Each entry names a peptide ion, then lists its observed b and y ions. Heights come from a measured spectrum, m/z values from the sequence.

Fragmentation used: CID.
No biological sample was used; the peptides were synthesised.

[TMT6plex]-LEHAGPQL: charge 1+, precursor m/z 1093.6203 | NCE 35
343.254 6 b1+
357.213 2 y3+
414.235 4 y4+
472.297 37 b2+
485.272 2 y5+
609.356 75 b3+
622.331 26 y6+
680.393 100 b4+
737.414 73 b5+
751.373 10 y7+
834.467 5 b6+
962.526 55 b7+

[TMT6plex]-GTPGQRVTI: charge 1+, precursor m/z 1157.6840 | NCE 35
388.239 32 b2+
488.319 10 y4+
542.314 12 b4+
616.378 6 y5+
670.372 32 b5+
673.399 5 y6+
770.452 100 y7+
826.473 94 b6+
871.500 16 y8+
925.542 36 b7+
1026.589 75 b8+

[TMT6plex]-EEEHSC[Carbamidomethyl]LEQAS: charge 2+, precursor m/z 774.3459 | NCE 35
359.213 1 b1+
421.198 1 b5++
434.188 2 y4+
488.255 3 b2+
501.213 9 b6++
530.722 2 y9++
547.272 1 y5+
557.755 7 b7++
595.243 2 y10++
617.298 4 b3+
622.277 29 b8++
686.306 88 b9++
707.303 16 y6+
721.825 100 b10++
754.357 12 b4+
841.389 5 b5+
931.394 2 y8+
1001.420 5 b6+
1060.436 2 y9+
1114.504 9 b7+
1243.546 10 b8+

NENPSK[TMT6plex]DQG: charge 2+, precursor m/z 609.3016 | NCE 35
204.098 3 y2+
244.093 46 b2+
319.125 11 y3+
358.136 20 b3+
430.737 32 y6++
450.243 4 b6++
455.188 2 b4+
487.759 69 y7++
507.756 9 b7++
542.221 3 b5+
552.280 6 y8++
571.786 57 b8++
676.383 7 y4+
763.415 6 y5+
860.468 100 y6+
899.478 19 b6+
974.510 23 y7+
1014.505 7 b7+

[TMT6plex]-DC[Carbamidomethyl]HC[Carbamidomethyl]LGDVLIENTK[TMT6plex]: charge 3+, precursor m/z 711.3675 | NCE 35
345.197 1 b1+
376.276 8 y1+
401.662 2 b4++
458.204 3 b5++
477.323 8 y2+
486.715 2 b6++
544.229 29 b7++
580.840 1 y8++
591.366 17 y3+
593.763 61 b8++
642.287 2 b3+
650.305 100 b9++
720.409 22 y4+
771.368 41 b11++
814.437 1 y12++
828.390 16 b12++
833.493 17 y5+
878.913 14 b13++
915.401 2 b5+
946.577 9 y6+
1045.646 2 y7+
1087.450 1 b7+
1186.518 1 b8+
1299.602 1 b9+

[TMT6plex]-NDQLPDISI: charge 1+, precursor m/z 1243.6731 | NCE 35
459.240 32 b2+
544.298 2 y5+
587.299 38 b3+
700.383 81 b4+
797.435 3 b5+
912.462 100 b6+
1025.547 72 b7+
1112.578 46 b8+

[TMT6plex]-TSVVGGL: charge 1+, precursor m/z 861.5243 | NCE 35
331.218 27 b1+
345.213 5 y4+
418.250 12 b2+
444.282 40 y5+
517.318 38 b3+
531.314 4 y6+
616.387 92 b4+
673.408 36 b5+
730.430 100 b6+

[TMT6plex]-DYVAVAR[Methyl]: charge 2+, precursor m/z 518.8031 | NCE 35
189.135 55 y1+
260.172 5 y2+
345.197 62 b1+
346.708 3 y6++
359.240 5 y3+
430.277 11 y4+
508.260 17 b2+
529.346 11 y5+
607.329 32 b3+
678.366 78 b4+
692.409 58 y6+
777.434 100 b5+
848.472 83 b6+

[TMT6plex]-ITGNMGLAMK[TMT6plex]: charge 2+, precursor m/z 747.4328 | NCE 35
343.254 44 b1+
374.733 3 y5++
376.276 58 y1+
444.302 25 b2+
501.323 10 b3+
507.316 55 y2+
576.309 3 y9++
578.353 58 y3+
615.366 50 b4+
691.437 22 y4+
803.428 21 b6+
879.499 25 y6+
916.512 34 b7+
987.549 37 b8+
993.542 13 y7+
1050.564 36 y8+
1118.590 39 b9+
1151.611 100 y9+

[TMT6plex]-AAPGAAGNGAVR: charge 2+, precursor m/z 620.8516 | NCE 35
274.187 2 y2+
301.207 41 b1+
345.224 3 y3+
372.244 47 b2+
402.246 2 y4+
435.233 3 y10++
469.297 1 b3+
470.752 2 y11++
516.289 1 y5+
526.319 4 b4+
573.310 5 y6+
597.356 11 b5+
644.347 6 y7+
668.393 9 b6+
715.385 2 y8+
725.414 4 b7+
772.406 7 y9+
839.457 4 b8+
869.459 100 y10+
896.479 3 b9+
940.496 28 y11+
967.516 9 b10+
1066.584 10 b11+

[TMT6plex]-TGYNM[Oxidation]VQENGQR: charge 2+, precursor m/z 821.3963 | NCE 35
303.178 5 y2+
331.218 12 b1+
360.199 7 y3+
388.239 6 b2+
474.242 69 y4+
551.303 19 b3+
603.284 13 y5+
656.291 3 y11++
665.346 25 b4+
731.343 31 y6+
812.381 100 b5+
830.411 15 y7+
911.449 21 b6+
977.447 10 y8+
1039.508 20 b7+
1091.490 13 y9+
1168.551 45 b8+
1254.553 4 y10+
1282.594 11 b9+
1311.575 16 y11+
1339.615 3 b10+
1467.674 16 b11+

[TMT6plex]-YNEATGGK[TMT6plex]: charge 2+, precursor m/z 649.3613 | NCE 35
376.276 29 y1+
393.234 50 b1+
433.297 25 y2+
453.248 1 y7++
490.319 73 y3+
507.276 33 b2+
591.366 98 y4+
636.319 100 b3+
662.403 98 y5+
707.356 78 b4+
791.446 33 y6+
808.404 43 b5+
865.425 15 b6+
905.489 84 y7+
922.447 19 b7+

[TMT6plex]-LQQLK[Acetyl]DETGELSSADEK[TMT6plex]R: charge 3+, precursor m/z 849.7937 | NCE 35
266.692 21 y2++
331.213 50 y3++
343.254 19 b1+
388.727 4 y4++
424.245 4 y5++
441.784 4 b5++
467.761 9 y6++
471.313 23 b2+
499.298 2 b6++
511.277 7 y7++
532.377 20 y2+
563.819 3 b7++
567.819 53 y8++
599.371 36 b3+
614.343 7 b8++
632.341 7 y9++
642.854 3 b9++
660.852 10 y10++
661.419 38 y3+
707.375 4 b10++
711.375 64 y11++
712.456 58 b4+
763.917 2 b11++
775.897 82 y12++
776.446 94 y4+
807.433 7 b12++
833.410 17 y13++
882.561 53 b5+
918.463 44 y14++
934.516 18 y6+
943.981 3 b15++
975.005 36 y15++
997.588 100 b6+
1008.502 2 b16++
1021.548 35 y7+
1039.034 16 y16++
1103.063 28 y17++
1126.631 34 b7+
1134.632 16 y8+
1187.131 69 b17++
1227.678 11 b8+
1263.674 4 y9+
1284.700 5 b9+
1320.696 11 y10+
1413.742 22 b10+
1421.743 5 y11+
1526.826 6 b11+
1550.786 6 y12+
1613.858 2 b12+
1665.813 3 y13+
1835.918 1 y14+
1886.954 15 b15+

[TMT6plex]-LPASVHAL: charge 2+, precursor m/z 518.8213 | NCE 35
340.198 10 y3+
343.254 4 b1+
417.755 100 b6++
439.266 5 y4+
453.274 92 b7++
511.344 1 b3+
598.376 5 b4+
694.388 4 y7+
697.445 51 b5+
834.503 2 b6+